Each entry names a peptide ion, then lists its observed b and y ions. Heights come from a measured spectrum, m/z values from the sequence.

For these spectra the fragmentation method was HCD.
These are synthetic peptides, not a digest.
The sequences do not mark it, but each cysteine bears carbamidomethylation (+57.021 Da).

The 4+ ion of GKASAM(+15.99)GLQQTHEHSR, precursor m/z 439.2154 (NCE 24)
175.119 : 5 <y1>
186.124 : 8 <b2>
262.151 : 5 <y2>
281.636 : 17 <b6^2>
310.147 : 7 <b7^2>
333.159 : 5 <y5^2>
341.497 : 2 <y8^3>
344.193 : 1 <b4>
383.683 : 9 <y6^2>
398.199 : 2 <y10^3>
399.210 : 7 <y3>
415.230 : 28 <b5>
447.211 : 9 <y11^3>
447.712 : 14 <y7^2>
511.742 : 62 <y8^2>
528.253 : 11 <y4>
562.265 : 3 <b6>
568.284 : 14 <y9^2>
596.794 : 100 <y10^2>
619.287 : 41 <b7>
665.311 : 7 <y5>
670.312 : 5 <y11^2>
732.371 : 2 <b8>
766.359 : 6 <y6>
894.418 : 3 <y7>

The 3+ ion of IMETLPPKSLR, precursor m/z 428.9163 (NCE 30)
175.119 : 6 <y1>
245.132 : 5 <b2>
288.203 : 2 <y2>
300.695 : 7 <y5^2>
349.221 : 76 <y6^2>
375.235 : 5 <y3>
405.763 : 5 <y7^2>
456.287 : 3 <y8^2>
503.330 : 4 <y4>
520.809 : 20 <y9^2>
586.329 : 17 <y10^2>
600.383 : 30 <y5>
697.436 : 100 <y6>
810.520 : 8 <y7>
911.567 : 12 <y8>
1040.610 : 3 <y9>

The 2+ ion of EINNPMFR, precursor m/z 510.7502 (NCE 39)
175.119 : 27 <y1>
243.134 : 5 <b2>
275.644 : 8 <y4^2>
322.187 : 23 <y2>
357.177 : 1 <b3>
453.228 : 17 <y3>
550.281 : 100 <y4>
664.324 : 18 <y5>
778.366 : 46 <y6>
891.451 : 1 <y7>

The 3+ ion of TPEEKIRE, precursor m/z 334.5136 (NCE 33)
148.060 : 3 <y1>
199.108 : 56 <b2>
304.162 : 36 <y2>
328.150 : 3 <b3>
337.695 : 3 <y5^2>
402.217 : 6 <y6^2>
417.246 : 48 <y3>
450.743 : 22 <y7^2>
545.341 : 60 <y4>
674.383 : 100 <y5>
803.426 : 95 <y6>

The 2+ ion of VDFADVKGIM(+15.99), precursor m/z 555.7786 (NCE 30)
166.053 : 38 <y1>
215.103 : 81 <b2>
279.137 : 2 <y2>
336.159 : 7 <y3>
362.171 : 30 <b3>
388.203 : 3 <b7^2>
433.208 : 15 <b4>
448.731 : 19 <y8^2>
464.254 : 42 <y4>
548.235 : 14 <b5>
563.322 : 40 <y5>
647.304 : 2 <b6>
678.349 : 100 <y6>
749.386 : 86 <y7>
896.455 : 63 <y8>
945.504 : 6 <b9>
1011.482 : 40 <y9>

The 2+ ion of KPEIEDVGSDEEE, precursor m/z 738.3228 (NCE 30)
148.060 : 76 <y1>
226.155 : 10 <b2>
277.103 : 37 <y2>
355.198 : 9 <b3>
406.146 : 6 <y3>
406.213 : 1 <b7^2>
434.724 : 5 <b8^2>
468.282 : 24 <b4>
478.240 : 4 <b9^2>
521.173 : 3 <y4>
535.754 : 22 <b10^2>
597.324 : 22 <b5>
600.275 : 22 <b11^2>
608.205 : 3 <y5>
664.796 : 9 <b12^2>
712.351 : 40 <b6>
764.294 : 4 <y7>
811.420 : 100 <b7>
868.441 : 37 <b8>
955.473 : 42 <b9>
1070.500 : 73 <b10>
1199.543 : 92 <b11>
1328.585 : 31 <b12>

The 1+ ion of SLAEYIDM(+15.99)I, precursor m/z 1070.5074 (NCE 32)
201.123 : 35 <b2>
272.160 : 63 <b3>
279.137 : 47 <y2>
394.164 : 56 <y3>
401.203 : 100 <b4>
507.248 : 20 <y4>
564.266 : 60 <b5>
670.312 : 20 <y5>
677.350 : 16 <b6>
792.377 : 12 <b7>

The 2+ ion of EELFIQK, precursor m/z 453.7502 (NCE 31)
147.113 : 48 <y1>
259.092 : 21 <b2>
268.166 : 2 <y4^2>
275.171 : 53 <y2>
324.708 : 2 <y5^2>
372.177 : 6 <b3>
388.255 : 74 <y3>
535.324 : 100 <y4>
648.408 : 49 <y5>
777.451 : 5 <y6>

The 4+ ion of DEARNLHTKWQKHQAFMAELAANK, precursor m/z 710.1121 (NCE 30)
147.113 : 43 <y1>
245.077 : 14 <b2>
261.156 : 50 <y2>
332.193 : 29 <y3>
403.230 : 29 <y4>
418.704 : 29 <b7^2>
469.228 : 29 <b8^2>
516.314 : 21 <y5>
533.273 : 36 <y10^2>
548.950 : 7 <b13^3>
591.636 : 29 <y15^3>
615.315 : 64 <b15^3>
626.315 : 14 <b10^2>
634.333 : 14 <y16^3>
645.357 : 29 <y6>
664.338 : 57 <b16^3>
665.832 : 21 <y12^2>
668.016 : 14 <y17^3>
690.344 : 14 <b11^2>
699.342 : 43 <b6>
708.018 : 21 <b17^3>
716.394 : 50 <y7>
729.880 : 14 <y13^2>
731.697 : 36 <b18^3>
754.392 : 36 <b12^2>
774.711 : 100 <b19^3>
812.406 : 43 <b20^3>
822.921 : 14 <b13^2>
836.085 : 36 <b21^3>
836.401 : 79 <b7>
847.434 : 36 <y8>
859.764 : 21 <b22^3>
886.949 : 29 <y15^2>
922.469 : 7 <b15^2>
950.996 : 14 <y16^2>
994.503 : 36 <y9>
996.003 : 7 <b16^2>
1001.520 : 7 <y17^2>
1061.524 : 7 <b17^2>
1065.540 : 29 <y10>
1161.563 : 14 <b19^2>

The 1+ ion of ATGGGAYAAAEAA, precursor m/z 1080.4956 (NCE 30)
344.156 : 47 <b5>
415.194 : 84 <b6>
578.257 : 47 <b7>
649.294 : 100 <b8>
720.331 : 59 <b9>
791.368 : 53 <b10>
920.411 : 45 <b11>
991.448 : 33 <b12>

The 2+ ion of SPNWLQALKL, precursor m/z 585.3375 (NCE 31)
185.092 : 31 <b2>
260.197 : 100 <y2>
299.135 : 14 <b3>
485.214 : 18 <b4>
541.821 : 42 <y9^2>
572.377 : 28 <y5>
598.298 : 23 <b5>
685.461 : 46 <y6>
726.357 : 18 <b6>
797.394 : 26 <b7>
871.540 : 44 <y7>
985.583 : 54 <y8>

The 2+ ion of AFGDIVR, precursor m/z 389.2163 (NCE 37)
175.119 : 59 <y1>
219.113 : 7 <b2>
274.187 : 11 <y2>
387.271 : 63 <y3>
502.298 : 14 <y4>
559.320 : 100 <y5>
706.388 : 8 <y6>

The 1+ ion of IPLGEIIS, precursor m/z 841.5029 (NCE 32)
211.144 : 32 <b2>
324.228 : 7 <b3>
381.250 : 9 <b4>
510.292 : 100 <b5>
623.376 : 74 <b6>
728.419 : 16 <y7>
736.460 : 11 <b7>